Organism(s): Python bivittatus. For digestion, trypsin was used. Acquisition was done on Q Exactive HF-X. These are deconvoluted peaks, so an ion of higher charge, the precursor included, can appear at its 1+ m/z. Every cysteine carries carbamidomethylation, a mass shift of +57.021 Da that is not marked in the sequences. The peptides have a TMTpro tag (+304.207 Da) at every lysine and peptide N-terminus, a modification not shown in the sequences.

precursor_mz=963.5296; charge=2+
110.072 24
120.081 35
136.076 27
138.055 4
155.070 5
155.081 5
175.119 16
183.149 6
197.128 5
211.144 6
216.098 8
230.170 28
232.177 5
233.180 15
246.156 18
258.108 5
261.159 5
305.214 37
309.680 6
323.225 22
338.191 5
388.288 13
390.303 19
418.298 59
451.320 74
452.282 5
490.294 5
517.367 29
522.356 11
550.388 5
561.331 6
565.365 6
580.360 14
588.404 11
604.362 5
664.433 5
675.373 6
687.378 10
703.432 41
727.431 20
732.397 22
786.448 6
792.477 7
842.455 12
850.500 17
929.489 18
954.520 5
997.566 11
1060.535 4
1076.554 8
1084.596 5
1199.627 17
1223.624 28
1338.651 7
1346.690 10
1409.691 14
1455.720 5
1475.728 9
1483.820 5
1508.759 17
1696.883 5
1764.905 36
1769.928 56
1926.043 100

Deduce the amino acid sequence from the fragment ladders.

The precursor m/z of 963.5296 at charge 2+ translates to a neutral mass of 1925.045 Da.

The y ions, taken from the C-terminus, build up from water plus a proton (19.018):
y1 451.320: +432.302 = K(+304.21)
y2 580.360: +129.040 = E
y3 727.431: +147.071 = F
y4 842.455: +115.024 = D
y5 929.489: +87.034 = S
y6 1076.554: +147.065 = F
y7 1223.624: +147.070 = F
y8 1338.651: +115.027 = D
y9 1409.691: +71.040 = A
y10 1508.759: +99.068 = V
How far from the last y ion to MH+? 417.29 = L/I with the terminal +304.21

b ions: N-terminus first, starting mass one proton (1.007):
b1 418.298: +417.291 = L/I with the terminal +304.21
b2 517.367: +99.069 = V
b3 588.404: +71.037 = A
b4 703.432: +115.028 = D
b5 850.500: +147.068 = F
b6 997.566: +147.066 = F
b7 1084.596: +87.030 = S
b8 1199.627: +115.031 = D
b9 1346.690: +147.063 = F
b10 1475.728: +129.038 = E
Subtract the last b ion from the whole peptide (MH+, less water): 432.31 = K(+304.21)

LVADFFSDFEK is the matched peptide, and its calculated mass is 1925.043 Da. The ladders do not distinguish L from I.

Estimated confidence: secure
Assigned peaks: 120.081 -> imm F, 305.214 -> tag ion, 390.303 -> a1, 418.298 -> b1, 451.320 -> y1, 517.367 -> b2, 580.360 -> y2, 588.404 -> b3, 703.432 -> b4, 727.431 -> y3, 842.455 -> y4, 850.500 -> b5, 929.489 -> y5, 954.520 -> precursor-H2O^2, 997.566 -> b6, 1076.554 -> y6, 1084.596 -> b7, 1199.627 -> b8, 1223.624 -> y7, 1338.651 -> y8, 1346.690 -> b9, 1409.691 -> y9, 1475.728 -> b10, 1508.759 -> y10, 1926.043 -> precursor